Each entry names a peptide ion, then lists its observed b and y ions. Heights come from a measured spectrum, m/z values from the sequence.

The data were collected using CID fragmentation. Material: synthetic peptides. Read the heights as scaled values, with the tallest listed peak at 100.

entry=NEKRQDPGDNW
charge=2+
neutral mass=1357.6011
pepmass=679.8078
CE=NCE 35
Peak, m/z, 相対強度, 帰属
1, 205.097, 2, y1+
2, 319.140, 6, y2+
3, 434.167, 1, y3+
4, 463.228, 1, b8++
5, 494.218, 1, y8++
6, 520.741, 15, b9++
7, 528.289, 11, b4+
8, 558.265, 11, y9++
9, 577.763, 23, b10++
10, 588.241, 89, y5+
11, 622.786, 3, y10++
12, 656.347, 7, b5+
13, 703.268, 1, y6+
14, 771.374, 100, b6+
15, 868.427, 1, b7+
16, 925.449, 1, b8+
17, 987.428, 3, y8+
18, 1040.476, 13, b9+
19, 1154.518, 3, b10+

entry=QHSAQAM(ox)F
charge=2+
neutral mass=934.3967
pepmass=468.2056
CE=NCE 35
Peak, m/z, 相対強度, 帰属
1, 166.086, 19, y1+
2, 266.125, 3, b2+
3, 312.148, 3, b6++
4, 313.122, 20, y2+
5, 353.157, 12, b3+
6, 384.159, 18, y3+
7, 385.666, 100, b7++
8, 404.176, 2, y7++
9, 424.194, 5, b4+
10, 512.217, 7, y4+
11, 552.253, 16, b5+
12, 623.290, 20, b6+
13, 670.286, 5, y6+
14, 770.325, 31, b7+

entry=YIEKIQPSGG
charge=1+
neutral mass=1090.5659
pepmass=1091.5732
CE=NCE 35
Peak, m/z, 相対強度, 帰属
1, 406.197, 4, b3+
2, 445.204, 4, y5+
3, 534.292, 10, b4+
4, 647.376, 40, b5+
5, 686.383, 8, y7+
6, 775.435, 100, b6+
7, 815.426, 11, y8+
8, 872.488, 6, b7+
9, 959.520, 9, b8+
10, 1016.541, 13, b9+

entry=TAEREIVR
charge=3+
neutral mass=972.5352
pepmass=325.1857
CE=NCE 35
Peak, m/z, 相対強度, 帰属
1, 173.092, 8, b2+
2, 175.119, 2, y1+
3, 274.187, 4, y2+
4, 302.135, 4, b3+
5, 336.711, 5, y5++
6, 350.685, 2, b6++
7, 387.271, 2, y3+
8, 400.219, 2, b7++
9, 401.233, 100, y6++
10, 436.751, 43, y7++
11, 458.236, 23, b4+

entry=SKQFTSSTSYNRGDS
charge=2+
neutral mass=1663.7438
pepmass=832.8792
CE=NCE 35
Peak, m/z, 相対強度, 帰属
1, 344.193, 12, b3+
2, 434.199, 4, y4+
3, 491.261, 14, b4+
4, 548.242, 16, y5+
5, 592.309, 11, b5+
6, 661.286, 6, y12++
7, 679.341, 8, b6+
8, 694.334, 17, b12++
9, 711.306, 20, y6+
10, 722.844, 4, b13++
11, 725.316, 4, y13++
12, 766.373, 7, b7+
13, 780.358, 100, b14++
14, 789.363, 22, y14++
15, 798.338, 37, y7+
16, 867.421, 8, b8+
17, 899.385, 32, y8+
18, 954.453, 7, b9+
19, 986.417, 47, y9+
20, 1073.449, 81, y10+
21, 1117.516, 7, b10+
22, 1174.497, 71, y11+
23, 1231.559, 4, b11+
24, 1321.566, 67, y12+
25, 1449.624, 37, y13+

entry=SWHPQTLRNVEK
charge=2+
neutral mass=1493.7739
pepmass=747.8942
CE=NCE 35
Peak, m/z, 相対強度, 帰属
1, 276.155, 2, y2+
2, 375.224, 4, y3+
3, 411.178, 21, b3+
4, 430.253, 4, y7++
5, 489.267, 2, y4+
6, 494.283, 4, y8++
7, 542.809, 17, y9++
8, 560.786, 6, b9++
9, 610.320, 6, b10++
10, 611.339, 44, y10++
11, 636.289, 6, b5+
12, 645.368, 8, y5+
13, 674.841, 33, b11++
14, 704.378, 13, y11++
15, 758.452, 2, y6+
16, 850.421, 2, b7+
17, 859.500, 4, y7+
18, 987.558, 8, y8+
19, 1006.522, 2, b8+
20, 1084.611, 100, y9+
21, 1219.633, 6, b10+
22, 1221.670, 2, y10+
23, 1348.676, 2, b11+